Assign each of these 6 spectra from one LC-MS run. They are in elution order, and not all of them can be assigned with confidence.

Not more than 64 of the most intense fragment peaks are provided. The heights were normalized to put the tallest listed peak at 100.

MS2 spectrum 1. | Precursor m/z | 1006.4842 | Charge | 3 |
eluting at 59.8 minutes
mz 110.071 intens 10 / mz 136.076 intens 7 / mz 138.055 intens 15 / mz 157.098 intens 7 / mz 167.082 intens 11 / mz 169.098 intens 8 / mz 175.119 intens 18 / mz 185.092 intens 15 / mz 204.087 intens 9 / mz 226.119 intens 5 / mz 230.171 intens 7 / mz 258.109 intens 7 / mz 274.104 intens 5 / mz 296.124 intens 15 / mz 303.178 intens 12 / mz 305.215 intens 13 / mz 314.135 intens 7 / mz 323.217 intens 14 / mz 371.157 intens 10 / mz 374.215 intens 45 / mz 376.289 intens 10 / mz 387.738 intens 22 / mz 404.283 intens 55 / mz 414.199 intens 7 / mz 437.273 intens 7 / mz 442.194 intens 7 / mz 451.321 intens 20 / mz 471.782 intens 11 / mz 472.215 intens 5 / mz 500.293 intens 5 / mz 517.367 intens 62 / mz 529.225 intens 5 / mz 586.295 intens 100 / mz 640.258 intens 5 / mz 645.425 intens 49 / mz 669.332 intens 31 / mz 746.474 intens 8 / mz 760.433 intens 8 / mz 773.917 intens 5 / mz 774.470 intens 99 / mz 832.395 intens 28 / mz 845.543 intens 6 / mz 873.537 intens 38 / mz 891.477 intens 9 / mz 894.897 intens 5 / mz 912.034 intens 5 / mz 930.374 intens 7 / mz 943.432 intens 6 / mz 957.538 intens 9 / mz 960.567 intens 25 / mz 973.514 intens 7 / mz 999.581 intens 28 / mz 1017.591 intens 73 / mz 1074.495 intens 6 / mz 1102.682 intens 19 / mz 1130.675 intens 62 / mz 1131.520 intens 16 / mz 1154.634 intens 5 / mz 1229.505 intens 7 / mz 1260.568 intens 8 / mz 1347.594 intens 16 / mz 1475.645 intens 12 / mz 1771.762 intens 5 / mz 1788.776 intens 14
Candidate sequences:
* [TMTpro]-VIQEVSGLPSEGASEGNQYT[Phospho]PDAQR with an M+1 precursor, very strong
Elemental formula: C118[13C]7H200N33[15N]2O49P; Source protein: Actin filament-associated protein 1-like 2 (AFAP1L2, Q8N4X5)
Interpreted peaks:
  175.119 y1
  303.178 y2
  374.215 y3
  586.295 y5
  930.374 y7
  1229.505 y10
  404.283 b1
  517.367 b2
  645.425 b3
  774.470 b4
  873.537 b5
  960.567 b6
  1017.591 b7
  1130.675 b8
  472.215 y4-NH3
  669.332 y6-H3PO4
  832.395 y7-H3PO4
  1074.495 y9-H3PO4
  1131.520 y10-H3PO4
  1260.568 y11-H3PO4
  1347.594 y12-H3PO4
  1475.645 y14-H3PO4
  1788.776 y17-H3PO4
  894.897 y17-H3PO4++
  999.581 b7-H2O
  376.289 a1
  746.474 a4
  845.543 a5
  1102.682 a8
  157.098 int(PS-CO)
  167.082 int(PS-H2O)
  185.092 int(PS)
  258.109 int(QE)
  274.104 int(SEG)
  296.124 int(PSE-H2O)
  314.135 int(PSE)
  371.157 int(PSEG)
  442.194 int(PSEGA)
  529.225 int(PSEGAS)
  136.076 imm Y
  305.215 tag ion

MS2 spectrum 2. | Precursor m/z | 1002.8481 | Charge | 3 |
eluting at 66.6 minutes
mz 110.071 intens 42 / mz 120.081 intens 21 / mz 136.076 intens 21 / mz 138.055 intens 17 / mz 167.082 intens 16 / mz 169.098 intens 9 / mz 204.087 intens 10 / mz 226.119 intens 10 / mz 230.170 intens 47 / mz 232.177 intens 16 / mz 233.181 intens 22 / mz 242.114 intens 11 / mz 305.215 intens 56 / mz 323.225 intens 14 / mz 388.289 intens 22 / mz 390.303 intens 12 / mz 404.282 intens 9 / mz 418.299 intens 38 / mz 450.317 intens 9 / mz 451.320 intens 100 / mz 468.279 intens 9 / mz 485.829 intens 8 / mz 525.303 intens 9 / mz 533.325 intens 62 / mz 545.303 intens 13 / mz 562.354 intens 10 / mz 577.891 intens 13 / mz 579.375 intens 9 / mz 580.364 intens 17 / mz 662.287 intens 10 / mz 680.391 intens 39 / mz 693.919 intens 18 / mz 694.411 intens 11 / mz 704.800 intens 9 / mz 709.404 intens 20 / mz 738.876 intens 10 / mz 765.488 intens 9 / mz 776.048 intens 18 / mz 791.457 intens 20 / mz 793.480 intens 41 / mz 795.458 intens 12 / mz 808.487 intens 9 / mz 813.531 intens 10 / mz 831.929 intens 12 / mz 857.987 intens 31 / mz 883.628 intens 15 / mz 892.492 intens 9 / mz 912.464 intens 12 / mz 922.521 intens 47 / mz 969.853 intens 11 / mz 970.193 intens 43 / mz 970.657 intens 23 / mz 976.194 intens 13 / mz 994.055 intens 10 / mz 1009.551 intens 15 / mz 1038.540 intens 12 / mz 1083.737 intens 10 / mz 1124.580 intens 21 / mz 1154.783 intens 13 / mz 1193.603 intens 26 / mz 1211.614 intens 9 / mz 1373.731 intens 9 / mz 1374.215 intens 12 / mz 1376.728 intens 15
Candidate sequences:
* [TMTpro]-LDFIESDS[Phospho]PC[Carbamidomethyl]SSEALSK[TMTpro]K[TMTpro] with an M+1 precursor, strong
* [TMTpro]-LDFIESDSPC[Carbamidomethyl]S[Phospho]SEALSK[TMTpro]K[TMTpro] with an M+1 precursor, very weak
* [TMTpro]-LDFIESDSPC[Carbamidomethyl]SS[Phospho]EALSK[TMTpro]K[TMTpro] with an M+1 precursor, very weak
The doubt is over which residue is modified.
Elemental formula: C109[13C]21H213N24[15N]6O45PS; Source protein: Eukaryotic translation initiation factor 4 gamma 3 (EIF4G3, O43432)
Interpreted peaks, assuming the first:
  451.320 y1
  883.628 y2
  970.657 y3
  485.829 y3++
  1083.737 y4
  1154.783 y5
  577.891 y5++
  857.987 y10++
  418.299 b1
  533.325 b2
  680.391 b3
  793.480 b4
  922.521 b5
  1009.551 b6
  1124.580 b7
  892.492 y11-H3PO4++
  1193.603 b8-H3PO4
  390.303 a1
  765.488 a4
  969.853 p-H3PO4+++
  120.081 imm F
  305.215 tag ion
  970.193 p-H3PO4+++ isotope

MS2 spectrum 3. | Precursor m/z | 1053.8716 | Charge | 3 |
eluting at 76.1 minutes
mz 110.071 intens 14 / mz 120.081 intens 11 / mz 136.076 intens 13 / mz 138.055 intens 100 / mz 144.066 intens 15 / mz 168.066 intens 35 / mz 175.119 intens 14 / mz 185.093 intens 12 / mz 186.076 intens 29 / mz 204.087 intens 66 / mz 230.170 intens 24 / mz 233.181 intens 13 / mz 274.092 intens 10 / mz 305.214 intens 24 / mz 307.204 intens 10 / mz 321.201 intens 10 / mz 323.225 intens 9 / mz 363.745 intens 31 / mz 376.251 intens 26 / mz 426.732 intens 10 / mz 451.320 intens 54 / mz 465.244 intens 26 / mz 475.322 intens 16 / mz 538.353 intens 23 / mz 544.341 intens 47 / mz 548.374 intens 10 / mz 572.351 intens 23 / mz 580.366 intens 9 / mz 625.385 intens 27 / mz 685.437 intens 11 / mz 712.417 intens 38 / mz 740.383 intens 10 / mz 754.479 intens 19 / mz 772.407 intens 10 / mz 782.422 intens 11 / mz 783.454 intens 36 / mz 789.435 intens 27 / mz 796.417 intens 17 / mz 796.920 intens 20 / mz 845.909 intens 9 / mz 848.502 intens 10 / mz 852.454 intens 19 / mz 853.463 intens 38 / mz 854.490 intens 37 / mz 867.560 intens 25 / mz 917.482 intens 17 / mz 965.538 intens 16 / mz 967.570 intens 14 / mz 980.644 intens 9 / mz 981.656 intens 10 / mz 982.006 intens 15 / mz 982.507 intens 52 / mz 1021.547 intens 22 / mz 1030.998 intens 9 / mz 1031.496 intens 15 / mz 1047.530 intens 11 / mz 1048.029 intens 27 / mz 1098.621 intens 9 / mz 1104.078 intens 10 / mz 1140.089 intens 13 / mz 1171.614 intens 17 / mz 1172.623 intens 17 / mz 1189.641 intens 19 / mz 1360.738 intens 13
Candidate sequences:
* [TMTpro]-C[Carbamidomethyl]PARPPPSGS[Phospho]QGLLEEMLAASSSK[TMTpro] with an M+1 precursor, weak
* [TMTpro]-C[Carbamidomethyl]PARPPPS[Phospho]GSQGLLEEMLAASSSK[TMTpro] with an M+1 precursor, weak
The doubt is over which residue is modified.
Source protein: 182 kDa tankyrase-1-binding protein (TNKS1BP1, Q9C0C2)
Interpreted peaks, assuming the first:
  451.320 y1
  538.353 y2
  625.385 y3
  712.417 y4
  783.454 y5
  854.490 y6
  967.570 y7
  1098.621 y8
  465.244 b1
  789.435 b4
  1030.998 b16++
  1031.496 y17-NH3++
  772.407 b4-NH3
  965.538 b6-H2O
  796.417 b13-H3PO4++
  917.482 b15-H3PO4++
  982.006 b16-H3PO4++
  1104.078 b18-H3PO4++
  1047.530 p-H2O+++
  305.214 tag ion
  796.920 b13-H3PO4++ isotope
  982.507 b16-H3PO4++ isotope

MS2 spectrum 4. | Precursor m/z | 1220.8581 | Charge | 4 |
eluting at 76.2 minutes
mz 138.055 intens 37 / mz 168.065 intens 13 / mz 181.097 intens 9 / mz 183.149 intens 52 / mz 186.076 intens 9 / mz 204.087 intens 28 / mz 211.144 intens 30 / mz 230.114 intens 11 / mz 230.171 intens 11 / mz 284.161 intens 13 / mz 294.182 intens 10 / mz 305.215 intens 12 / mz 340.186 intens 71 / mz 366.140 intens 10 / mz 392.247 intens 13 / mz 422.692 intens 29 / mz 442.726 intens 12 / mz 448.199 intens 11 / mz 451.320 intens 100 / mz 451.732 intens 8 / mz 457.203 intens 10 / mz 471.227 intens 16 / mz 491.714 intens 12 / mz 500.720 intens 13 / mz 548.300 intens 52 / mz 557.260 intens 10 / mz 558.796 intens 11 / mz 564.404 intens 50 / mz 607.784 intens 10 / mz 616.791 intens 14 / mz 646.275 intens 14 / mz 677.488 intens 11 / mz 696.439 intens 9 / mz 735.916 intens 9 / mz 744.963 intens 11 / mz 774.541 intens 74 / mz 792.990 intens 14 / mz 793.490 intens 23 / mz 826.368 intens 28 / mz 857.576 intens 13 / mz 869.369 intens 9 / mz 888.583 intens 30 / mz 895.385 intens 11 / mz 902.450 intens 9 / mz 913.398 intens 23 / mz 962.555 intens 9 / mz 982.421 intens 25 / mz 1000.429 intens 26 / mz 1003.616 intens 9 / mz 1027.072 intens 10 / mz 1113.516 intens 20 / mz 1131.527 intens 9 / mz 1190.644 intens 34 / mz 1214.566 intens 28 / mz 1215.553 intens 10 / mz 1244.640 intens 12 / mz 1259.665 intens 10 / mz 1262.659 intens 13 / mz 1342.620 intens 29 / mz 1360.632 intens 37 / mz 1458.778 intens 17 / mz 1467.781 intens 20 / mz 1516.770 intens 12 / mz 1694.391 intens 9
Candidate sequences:
* [TMTpro]-SSS[Phospho]PTS[Phospho]SLTQPIEM[Oxidation]PTLSSSPTEERPTVGPGQQDNPLLK[TMTpro] with an M+2 precursor, very weak
* [TMTpro]-SSS[Phospho]PT[Phospho]SSLTQPIEM[Oxidation]PTLSSSPTEERPTVGPGQQDNPLLK[TMTpro] with an M+2 precursor, very weak
* [TMTpro]-SS[Phospho]SPTS[Phospho]SLTQPIEM[Oxidation]PTLSSSPTEERPTVGPGQQDNPLLK[TMTpro] with an M+2 precursor, very weak
* [TMTpro]-SS[Phospho]SPT[Phospho]SSLTQPIEM[Oxidation]PTLSSSPTEERPTVGPGQQDNPLLK[TMTpro] with an M+2 precursor, very weak
The doubt is over which residue is modified.
Interpreted peaks, assuming the first:
  451.320 y1
  564.404 y2
  677.488 y3
  774.541 y4
  888.583 y5
  1003.616 y6
  735.916 y11++
  962.555 y15++
  1027.072 y16++
  1190.644 y19++
  392.247 b1
  646.275 b3
  1467.781 y25-H2O++
  548.300 b3-H3PO4
  826.368 b5-H2O
  913.398 b6-H3PO4
  1000.429 b7-H3PO4
  1113.516 b8-H3PO4
  1214.566 b9-H3PO4
  1342.620 b10-H3PO4
  183.149 int(PI-CO)
  211.144 int(PI)
  230.114 int(TQ)
  340.186 int(PIE)
  305.215 tag ion

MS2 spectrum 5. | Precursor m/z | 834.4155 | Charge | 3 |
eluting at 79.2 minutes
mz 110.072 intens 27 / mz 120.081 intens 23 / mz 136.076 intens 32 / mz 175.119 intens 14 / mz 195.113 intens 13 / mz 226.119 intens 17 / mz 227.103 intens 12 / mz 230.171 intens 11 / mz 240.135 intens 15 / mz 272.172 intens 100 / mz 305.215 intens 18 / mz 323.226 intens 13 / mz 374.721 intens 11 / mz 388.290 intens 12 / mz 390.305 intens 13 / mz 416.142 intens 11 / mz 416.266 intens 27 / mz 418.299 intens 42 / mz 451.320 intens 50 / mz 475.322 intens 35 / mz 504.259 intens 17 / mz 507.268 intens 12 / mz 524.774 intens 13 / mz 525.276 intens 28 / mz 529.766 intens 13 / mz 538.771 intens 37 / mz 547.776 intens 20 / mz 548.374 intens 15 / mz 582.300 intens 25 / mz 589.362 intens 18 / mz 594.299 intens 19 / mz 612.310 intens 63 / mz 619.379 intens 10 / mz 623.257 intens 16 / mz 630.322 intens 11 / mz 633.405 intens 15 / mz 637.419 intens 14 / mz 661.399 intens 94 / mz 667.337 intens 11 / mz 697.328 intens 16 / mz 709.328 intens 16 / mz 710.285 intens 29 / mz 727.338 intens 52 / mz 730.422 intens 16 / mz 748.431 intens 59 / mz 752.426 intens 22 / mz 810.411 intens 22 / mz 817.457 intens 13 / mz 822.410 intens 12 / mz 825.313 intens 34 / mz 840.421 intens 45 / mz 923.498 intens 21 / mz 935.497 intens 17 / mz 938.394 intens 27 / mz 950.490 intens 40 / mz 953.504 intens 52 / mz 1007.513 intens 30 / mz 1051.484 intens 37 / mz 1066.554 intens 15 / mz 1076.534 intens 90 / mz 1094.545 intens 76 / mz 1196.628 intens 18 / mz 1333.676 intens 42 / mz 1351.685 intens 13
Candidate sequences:
* [TMTpro]-LGWSSDGSLGSVLLDSPSS[Phospho]PR, strong
* [TMTpro]-LGWSSDGSLGSVLLDSPS[Phospho]SPR, very weak
The doubt is over which residue is modified.
Elemental formula: C99[13C]7H171N26[15N]2O39P; Source protein: LIM domain-containing protein 1 (LIMD1, Q9UGP4); Peptide ends: one end was not made by the enzyme
Interpreted peaks, assuming the first:
  175.119 y1
  272.172 y2
  623.257 y5
  710.285 y6
  825.313 y7
  938.394 y8
  1051.484 y9
  418.299 b1
  475.322 b2
  661.399 b3
  748.431 b4
  950.490 b6
  1007.513 b7
  1094.545 b8
  1351.685 b11
  525.276 y5-H3PO4
  612.310 y6-H3PO4
  727.338 y7-H3PO4
  840.421 y8-H3PO4
  953.504 y9-H3PO4
  1196.628 y12-H3PO4
  730.422 b4-H2O
  817.457 b5-H2O
  1076.534 b8-H2O
  1333.676 b11-H2O
  390.305 a1
  633.405 a3
  1066.554 a8
  305.215 tag ion

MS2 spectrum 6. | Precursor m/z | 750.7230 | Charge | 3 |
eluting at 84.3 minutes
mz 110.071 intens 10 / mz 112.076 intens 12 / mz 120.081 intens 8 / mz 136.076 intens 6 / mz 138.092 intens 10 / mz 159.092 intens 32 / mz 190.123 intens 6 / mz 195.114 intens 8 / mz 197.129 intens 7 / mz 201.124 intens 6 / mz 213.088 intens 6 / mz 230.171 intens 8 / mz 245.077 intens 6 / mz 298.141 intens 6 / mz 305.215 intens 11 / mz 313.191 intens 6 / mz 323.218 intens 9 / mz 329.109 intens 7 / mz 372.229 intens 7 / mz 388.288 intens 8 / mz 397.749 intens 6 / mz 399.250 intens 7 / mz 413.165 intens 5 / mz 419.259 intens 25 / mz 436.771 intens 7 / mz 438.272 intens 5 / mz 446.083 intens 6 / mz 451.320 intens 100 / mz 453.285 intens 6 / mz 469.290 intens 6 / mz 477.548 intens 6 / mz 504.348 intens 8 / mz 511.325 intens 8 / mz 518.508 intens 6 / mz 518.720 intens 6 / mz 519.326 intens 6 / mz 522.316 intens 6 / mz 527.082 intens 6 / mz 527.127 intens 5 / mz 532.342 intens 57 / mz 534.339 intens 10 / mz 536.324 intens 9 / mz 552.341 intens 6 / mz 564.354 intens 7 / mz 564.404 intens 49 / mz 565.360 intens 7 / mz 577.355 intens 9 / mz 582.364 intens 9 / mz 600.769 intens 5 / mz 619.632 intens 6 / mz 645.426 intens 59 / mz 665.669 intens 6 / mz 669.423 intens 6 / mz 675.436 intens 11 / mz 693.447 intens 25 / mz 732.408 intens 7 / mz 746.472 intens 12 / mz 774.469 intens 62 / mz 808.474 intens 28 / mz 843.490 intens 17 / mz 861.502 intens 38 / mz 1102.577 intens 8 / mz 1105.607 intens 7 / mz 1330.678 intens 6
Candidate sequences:
* [TMTpro]-NLLESWS[Phospho]DLDELK[TMTpro], very strong
Elemental formula: C85[13C]14H159N18[15N]4O34P; Source protein: Protein phosphatase 1 regulatory subunit 7 (PPP1R7, Q15435); Peptide ends: one end was not made by the enzyme
Interpreted peaks:
  451.320 y1
  564.404 y2
  693.447 y3
  808.474 y4
  419.259 b1
  532.342 b2
  645.426 b3
  774.469 b4
  861.502 b5
  675.436 y3-H2O
  1105.607 y7-H3PO4
  843.490 b5-H2O
  504.348 a2
  746.472 a4
  245.077 int(DE)
  159.092 imm W
  305.215 tag ion

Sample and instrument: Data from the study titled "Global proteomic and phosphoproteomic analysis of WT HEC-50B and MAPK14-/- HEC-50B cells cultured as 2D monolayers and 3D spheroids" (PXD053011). The sample was prepared from Homo sapiens. Experimental condition: strain: HEC-50B; material: cells; time: 12 days culture; extract: phosphopeptides (Fe-NTA enrichment); mixed conditions: wild type and MAPK14 knockout, 2D monolayer and 3D spheroid; fraction: 3. Proteolysis: trypsin. Spectra from Orbitrap Exploris 480, fragmentation method HCD.